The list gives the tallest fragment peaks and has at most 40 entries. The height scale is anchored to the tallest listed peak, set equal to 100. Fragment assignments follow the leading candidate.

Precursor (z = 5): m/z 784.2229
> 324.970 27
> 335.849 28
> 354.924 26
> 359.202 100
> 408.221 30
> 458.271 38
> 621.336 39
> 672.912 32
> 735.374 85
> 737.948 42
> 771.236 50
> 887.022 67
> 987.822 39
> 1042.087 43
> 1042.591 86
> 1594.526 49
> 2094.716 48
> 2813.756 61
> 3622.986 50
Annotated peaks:
y3: 359.202
y4: 458.271
y5: 621.336
y6: 735.374
b21++: 1042.087
b21++ M+1: 1042.591
Suggested sequence: AGVAPLQVKVQGPKGLVEPVDVVDNADGTQTVNYVPSR 60%

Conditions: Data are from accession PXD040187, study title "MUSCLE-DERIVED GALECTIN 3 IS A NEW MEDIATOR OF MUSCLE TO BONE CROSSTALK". The sample analysed here came from Mus musculus. Protease for the digest: trypsin. Run on Q Exactive.